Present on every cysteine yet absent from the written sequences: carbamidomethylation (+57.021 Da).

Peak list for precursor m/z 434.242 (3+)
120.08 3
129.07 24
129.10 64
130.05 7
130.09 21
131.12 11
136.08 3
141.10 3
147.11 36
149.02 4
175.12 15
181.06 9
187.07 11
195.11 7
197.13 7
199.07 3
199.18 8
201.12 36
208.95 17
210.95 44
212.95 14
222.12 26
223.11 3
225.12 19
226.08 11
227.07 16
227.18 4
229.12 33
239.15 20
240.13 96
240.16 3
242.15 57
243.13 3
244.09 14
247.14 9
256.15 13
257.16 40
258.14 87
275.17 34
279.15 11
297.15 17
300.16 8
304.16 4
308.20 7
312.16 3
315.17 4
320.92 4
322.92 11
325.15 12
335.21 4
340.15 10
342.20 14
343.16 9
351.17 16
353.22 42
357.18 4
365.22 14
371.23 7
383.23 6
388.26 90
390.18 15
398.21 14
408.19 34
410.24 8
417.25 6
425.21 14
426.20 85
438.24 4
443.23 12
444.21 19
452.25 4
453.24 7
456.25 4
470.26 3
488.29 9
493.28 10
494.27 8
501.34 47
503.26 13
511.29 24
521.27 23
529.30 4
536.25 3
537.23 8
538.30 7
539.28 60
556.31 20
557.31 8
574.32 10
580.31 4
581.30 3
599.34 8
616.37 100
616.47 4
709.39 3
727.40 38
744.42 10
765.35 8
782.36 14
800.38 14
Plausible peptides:
1. EKGEIQN(deam)ILQK	99%
Elemental formula: C56H97N15O20
Explained intensity: 61%
Bonds covered: 9 of 10
From protein: Plasma kallikrein (KLKB1, P03952)
Neutral mass: 1299.704 Da
Order taken from the database: E1-K2
Assignments: {"y5": 616.37, "b2-H2O": 240.13, "y3": 388.26, "b2": 258.14, "b4-H2O": 426.20, "y1-H2O": 129.10, "b5-H2O": 539.28, "IQ internal": 242.15, "y4": 501.34, "y2-H2O": 257.16, "y6-NH3": 727.40, "N(deam)I-CO internal": 201.12, "y1": 147.11, "y2": 275.17, "N(deam)I internal": 229.12, "y1-NH3": 130.09, "EI-H2O internal": 225.12, "b4": 444.21, "b3-H2O": 297.15, "b7-H2O": 782.36, "QN(deam) internal": 244.09, "N(deam)IL internal": 342.20, "b7": 800.38, "GE internal": 187.07, "y6": 744.42, "y5-NH3": 599.34, "IL-CO internal": 199.18, "GEI internal": 300.16, "y3-NH3": 371.23, "b3": 315.17, "IL internal": 227.18, "IQN(deam) internal": 357.18, "EI internal": 243.13, "IQN(deam)I internal": 470.26}

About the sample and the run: Sample species: Homo sapiens. Proteolytic enzyme: trypsin. Method used for fragmentation: HCD.